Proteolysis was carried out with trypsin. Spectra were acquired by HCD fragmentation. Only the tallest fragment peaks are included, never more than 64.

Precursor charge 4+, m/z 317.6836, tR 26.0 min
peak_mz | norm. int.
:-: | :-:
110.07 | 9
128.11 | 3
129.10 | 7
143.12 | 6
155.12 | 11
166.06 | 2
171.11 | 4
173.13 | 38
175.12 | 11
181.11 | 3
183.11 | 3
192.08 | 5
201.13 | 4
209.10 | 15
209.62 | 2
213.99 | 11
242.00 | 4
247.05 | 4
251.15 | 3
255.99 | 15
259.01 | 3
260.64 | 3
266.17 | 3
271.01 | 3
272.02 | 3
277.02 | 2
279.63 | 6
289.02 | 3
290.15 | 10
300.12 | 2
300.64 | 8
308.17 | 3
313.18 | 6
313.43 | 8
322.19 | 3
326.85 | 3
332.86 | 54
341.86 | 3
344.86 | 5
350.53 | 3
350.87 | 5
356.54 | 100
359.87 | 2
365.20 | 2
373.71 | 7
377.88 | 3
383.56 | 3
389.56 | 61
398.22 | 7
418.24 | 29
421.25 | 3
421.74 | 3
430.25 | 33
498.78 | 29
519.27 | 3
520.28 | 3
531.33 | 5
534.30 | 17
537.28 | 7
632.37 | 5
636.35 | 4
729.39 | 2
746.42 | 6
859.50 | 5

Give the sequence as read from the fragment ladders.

The precursor's neutral mass is 1266.705 Da, given m/z 317.6836 and charge 4+.

y fragments, read from the C-terminus, starting with one water and one proton (19.018):
y1 175.12: +156.10 = R
y2 290.15: +115.03 = D
y3 418.24: +128.09 = K
y4 531.33: +113.09 = L/I
y5 632.37: +101.04 = T
y6 746.42: +114.05 = N
y7 859.50: +113.08 = L/I
Intact peptide (MH+) less the final y ion: 408.21 = residues left unassigned

b fragments, read from the N-terminus, starting with one proton (1.007):
b2 201.13: +200.12 = perhaps L/I + S, or T + V (order unknown)
b 636.35: +435.22 = residues left unassigned

Between the cleavages of b 201.13 and y 859.50, by the precursor mass: 208.09 = perhaps A + H (order unknown)

The steps fix [200.12][208.09]LNTLKDR, where a mass stands for residues that they leave open. Any L could be I.

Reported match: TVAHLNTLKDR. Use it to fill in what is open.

200.12 Da is TV, whose residues add up to 200.116.
208.09 Da is AH, whose residues add up to 208.096.
Whole peptide: calculated 1266.704 Da, measured 1266.705.

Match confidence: secure
Ion assignments: 175.12: y1 +R, 290.15: y2 +D, 418.24: y3 +K, 209.62: y3^2, 531.33: y4 +L, 266.17: y4^2, 632.37: y5 +T, 746.42: y6 +N, 373.71: y6^2, 859.50: y7 +L, 430.25: y7^2, 498.78: y8^2 +H, 332.86: y8^3, 534.30: y9^2 +A, 356.54: y9^3, 389.56: y10^3 +V, 201.13: b2 +TV, 636.35: b6, 729.39: y6-NH3, 421.25: y7-H2O^2, 421.74: y7-NH3^2, 183.11: b2-H2O, 173.13: a2, 313.18: p-H2O^4, 143.12: VA-CO internal, 171.11: VA internal, 181.11: AH-CO internal, 209.10: AH internal, 251.15: HL internal, 308.17: VAH internal, 322.19: AHL internal, 110.07: imm H, 313.43: p-H2O^4 iso1